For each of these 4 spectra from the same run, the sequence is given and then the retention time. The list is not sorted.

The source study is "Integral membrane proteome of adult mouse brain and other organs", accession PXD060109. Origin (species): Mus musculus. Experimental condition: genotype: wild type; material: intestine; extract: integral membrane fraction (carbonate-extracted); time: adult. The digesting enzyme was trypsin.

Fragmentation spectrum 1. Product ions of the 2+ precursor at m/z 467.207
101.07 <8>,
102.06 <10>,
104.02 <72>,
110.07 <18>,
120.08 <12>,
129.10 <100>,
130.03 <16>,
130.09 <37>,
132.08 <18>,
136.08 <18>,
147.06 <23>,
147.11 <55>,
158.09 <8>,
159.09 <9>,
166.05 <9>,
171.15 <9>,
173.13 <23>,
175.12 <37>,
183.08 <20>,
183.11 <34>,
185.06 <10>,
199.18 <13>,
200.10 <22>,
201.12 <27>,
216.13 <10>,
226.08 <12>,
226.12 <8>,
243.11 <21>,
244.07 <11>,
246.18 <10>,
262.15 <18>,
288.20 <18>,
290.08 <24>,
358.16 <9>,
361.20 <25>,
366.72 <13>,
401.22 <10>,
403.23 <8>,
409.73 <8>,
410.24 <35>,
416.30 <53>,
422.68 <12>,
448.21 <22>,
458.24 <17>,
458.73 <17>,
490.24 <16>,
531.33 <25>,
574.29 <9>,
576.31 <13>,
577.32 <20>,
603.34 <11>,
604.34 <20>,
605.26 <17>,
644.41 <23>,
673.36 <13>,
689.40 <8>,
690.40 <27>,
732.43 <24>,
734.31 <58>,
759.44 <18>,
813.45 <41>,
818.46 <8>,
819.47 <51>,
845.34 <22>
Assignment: AQEDEWR
Probability correct: 0.99
What each peak is: 175.12 is y1; 361.20 is y2; 490.24 is y3; 734.31 is y5; 200.10 is b2; 158.09 is y1-NH3; 845.34 is y6-NH3; 422.68 is y6-H2O++; 183.08 is b2-NH3; 101.07 is imm(Q); 102.06 is imm(E); 159.09 is imm(W)
RT: 38.6 min

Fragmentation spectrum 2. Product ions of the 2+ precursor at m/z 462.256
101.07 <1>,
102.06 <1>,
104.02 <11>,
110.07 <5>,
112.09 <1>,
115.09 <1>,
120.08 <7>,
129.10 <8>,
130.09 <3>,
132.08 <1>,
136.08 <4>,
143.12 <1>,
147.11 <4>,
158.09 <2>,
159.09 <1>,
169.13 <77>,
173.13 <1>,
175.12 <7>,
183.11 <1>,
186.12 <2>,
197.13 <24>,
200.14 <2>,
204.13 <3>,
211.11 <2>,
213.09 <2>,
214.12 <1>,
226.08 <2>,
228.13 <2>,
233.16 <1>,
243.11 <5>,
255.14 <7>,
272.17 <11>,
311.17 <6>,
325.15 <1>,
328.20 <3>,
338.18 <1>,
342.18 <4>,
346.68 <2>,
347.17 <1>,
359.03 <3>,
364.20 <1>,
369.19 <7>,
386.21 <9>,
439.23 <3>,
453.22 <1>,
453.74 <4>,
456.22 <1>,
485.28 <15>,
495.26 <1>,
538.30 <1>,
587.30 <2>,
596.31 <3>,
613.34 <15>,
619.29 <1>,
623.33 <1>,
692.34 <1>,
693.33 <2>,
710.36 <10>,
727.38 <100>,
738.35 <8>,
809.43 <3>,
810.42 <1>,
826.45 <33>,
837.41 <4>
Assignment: LTNRTYR
Probability correct: 0.98
What each peak is: 175.12 is y1; 338.18 is y2; 439.23 is y3; 810.42 is y6; 485.28 is b4; 158.09 is y1-NH3; 692.34 is y5-NH3; 346.68 is y5-NH3++; 197.13 is b2-H2O; 311.17 is b3-H2O; 453.74 is p-NH3++; 112.09 is imm(R-NH3); 136.08 is imm(Y)
RT: 73.0 min

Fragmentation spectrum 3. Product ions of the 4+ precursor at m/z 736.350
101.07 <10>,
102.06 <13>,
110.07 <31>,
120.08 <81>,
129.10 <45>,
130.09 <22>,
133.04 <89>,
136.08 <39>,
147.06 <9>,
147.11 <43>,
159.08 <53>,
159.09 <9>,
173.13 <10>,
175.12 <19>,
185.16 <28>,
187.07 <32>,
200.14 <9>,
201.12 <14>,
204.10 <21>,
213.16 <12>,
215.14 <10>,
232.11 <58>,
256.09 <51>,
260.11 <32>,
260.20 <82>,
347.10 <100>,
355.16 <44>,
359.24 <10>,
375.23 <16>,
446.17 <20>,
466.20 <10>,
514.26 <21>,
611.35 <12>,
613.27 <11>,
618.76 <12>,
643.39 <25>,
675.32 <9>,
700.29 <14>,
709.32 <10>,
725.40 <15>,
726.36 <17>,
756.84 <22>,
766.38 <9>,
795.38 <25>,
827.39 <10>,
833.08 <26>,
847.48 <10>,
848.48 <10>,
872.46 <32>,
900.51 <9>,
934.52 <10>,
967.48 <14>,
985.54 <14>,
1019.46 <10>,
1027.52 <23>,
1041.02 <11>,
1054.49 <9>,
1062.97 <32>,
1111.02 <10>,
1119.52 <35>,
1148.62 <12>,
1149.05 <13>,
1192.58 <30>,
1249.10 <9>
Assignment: DAC(cam)VISSEFHERDTFYIFNHVDIK
Probability correct: 0.99
What each peak is: 147.11 is y1; 260.20 is y2; 375.23 is y3; 611.35 is y5; 725.40 is y6; 872.46 is y7; 985.54 is y8; 1148.62 is y9; 967.48 is y15++; 1041.02 is y16++; 1149.05 is y18++; 766.38 is y18+++; 1192.58 is y19++; 795.38 is y19+++; 1249.10 is y20++; 833.08 is y20+++; 187.07 is b2; 347.10 is b3; 446.17 is b4; 129.10 is y1-H2O; 130.09 is y1-NH3; 159.08 is a2; 173.13 is internal IS-CO; 185.16 is internal VI-CO; 201.12 is internal IS; 213.16 is internal VI; 232.11 is internal C(cam)V-CO; 260.11 is internal C(cam)V; 466.20 is internal NHVD; 102.06 is imm(E); 110.07 is imm(H); 120.08 is imm(F); 133.04 is imm(C(cam)); 136.08 is imm(Y)
RT: 120.1 min

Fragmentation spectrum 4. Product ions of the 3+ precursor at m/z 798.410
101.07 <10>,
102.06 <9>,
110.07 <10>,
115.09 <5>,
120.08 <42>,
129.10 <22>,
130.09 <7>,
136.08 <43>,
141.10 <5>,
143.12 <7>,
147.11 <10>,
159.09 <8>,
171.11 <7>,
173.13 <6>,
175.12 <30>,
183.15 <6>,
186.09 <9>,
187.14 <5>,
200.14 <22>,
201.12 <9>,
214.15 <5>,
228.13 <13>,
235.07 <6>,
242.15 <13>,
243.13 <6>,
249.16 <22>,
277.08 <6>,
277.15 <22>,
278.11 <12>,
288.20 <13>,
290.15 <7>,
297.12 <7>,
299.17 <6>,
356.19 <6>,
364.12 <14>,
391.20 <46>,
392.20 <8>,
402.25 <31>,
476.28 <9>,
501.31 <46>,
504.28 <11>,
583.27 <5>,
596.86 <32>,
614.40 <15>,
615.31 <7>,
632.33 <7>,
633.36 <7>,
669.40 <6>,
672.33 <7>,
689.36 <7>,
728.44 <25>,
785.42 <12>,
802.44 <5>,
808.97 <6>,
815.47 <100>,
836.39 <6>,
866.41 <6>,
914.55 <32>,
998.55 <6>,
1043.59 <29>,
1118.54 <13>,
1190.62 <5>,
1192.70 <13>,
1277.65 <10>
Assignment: LYNIQGIEGQSM(ox)EVSNIVNIR
Probability correct: 0.99
What each peak is: 175.12 is y1; 288.20 is y2; 402.25 is y3; 501.31 is y4; 614.40 is y5; 728.44 is y6; 815.47 is y7; 914.55 is y8; 1043.59 is y9; 1190.62 is y10; 1277.65 is y11; 277.15 is b2; 391.20 is b3; 504.28 is b4; 689.36 is b6; 802.44 is b7; 615.31 is b5-NH3; 672.33 is b6-NH3; 785.42 is b7-NH3; 249.16 is a2; 476.28 is a4; 143.12 is internal GI-CO; 171.11 is internal GI; 186.09 is internal QG; 200.14 is internal NI-CO; 214.15 is internal IQ-CO; 228.13 is internal NI; 235.07 is internal SM(ox); 242.15 is internal IQ; 243.13 is internal IE; 277.08 is internal M(ox)E; 278.11 is internal YN; 299.17 is internal IQG; 356.19 is internal NIQ; 364.12 is internal SM(ox)E; 101.07 is imm(Q); 102.06 is imm(E); 136.08 is imm(Y)
RT: 121.2 min